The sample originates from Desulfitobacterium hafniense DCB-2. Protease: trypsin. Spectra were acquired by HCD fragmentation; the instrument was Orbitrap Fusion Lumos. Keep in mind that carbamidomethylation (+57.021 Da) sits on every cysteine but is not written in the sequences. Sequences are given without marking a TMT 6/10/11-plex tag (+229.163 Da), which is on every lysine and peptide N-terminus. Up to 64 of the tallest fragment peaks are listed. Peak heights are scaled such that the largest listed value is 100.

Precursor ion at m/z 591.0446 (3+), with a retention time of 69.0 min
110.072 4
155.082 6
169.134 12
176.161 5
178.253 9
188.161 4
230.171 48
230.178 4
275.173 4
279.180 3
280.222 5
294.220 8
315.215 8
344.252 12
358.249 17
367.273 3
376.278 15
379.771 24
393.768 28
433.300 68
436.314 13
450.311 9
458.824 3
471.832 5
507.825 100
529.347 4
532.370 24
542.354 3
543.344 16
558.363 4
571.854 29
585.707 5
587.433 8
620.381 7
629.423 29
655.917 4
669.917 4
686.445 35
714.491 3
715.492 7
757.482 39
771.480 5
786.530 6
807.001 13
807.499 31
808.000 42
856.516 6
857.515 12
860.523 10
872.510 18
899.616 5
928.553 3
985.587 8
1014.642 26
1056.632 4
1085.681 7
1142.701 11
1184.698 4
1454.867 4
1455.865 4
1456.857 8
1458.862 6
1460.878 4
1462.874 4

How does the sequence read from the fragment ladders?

Precursor m/z = 591.0446, charge = 3+, neutral mass = 1770.112 Da.

y ladder as read from the C-terminus, with water plus a proton (19.018) as the base:
y1 376.278: +357.260 = K(+229.16)
y2 433.300: +57.022 = G
y3 532.370: +99.070 = V
y4 629.423: +97.053 = P
y5 686.445: +57.022 = G
y6 757.482: +71.037 = A
y7 872.510: +115.028 = D
y8 985.587: +113.077 = L/I
y9 1056.632: +71.045 = A
y10 1184.698: +128.066 = Q
MH+ - last y ion: 586.42 = K(+229.16) with the terminal +229.16

From a start of one proton (1.007), the b ions read from the N-terminal end:
b1 587.433: +586.426 = K(+229.16) with the terminal +229.16
b2 715.492: +128.059 = Q
b3 786.530: +71.038 = A
b4 899.616: +113.086 = L/I
b5 1014.642: +115.026 = D
b6 1085.681: +71.039 = A
b7 1142.701: +57.020 = G

The peptide that matches is KQALDAGPVGK, with a calculated mass of 1770.097 Da. Note that the steps do not separate L from I.

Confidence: 0.99
What each peak is: 376.278 y1; 433.300 y2; 532.370 y3; 629.423 y4; 315.215 y4^2+; 686.445 y5; 757.482 y6; 872.510 y7; 985.587 y8; 1056.632 y9; 1184.698 y10; 587.433 b1; 294.220 b1^2+; 715.492 b2; 358.249 b2^2+; 786.530 b3; 393.768 b3^2+; 899.616 b4; 450.311 b4^2+; 1014.642 b5; 507.825 b5^2+; 1085.681 b6; 543.344 b6^2+; 1142.701 b7; 571.854 b7^2+; 620.381 b8^2+; 669.917 b9^2+; 155.082 int(GP); 230.171 tag ion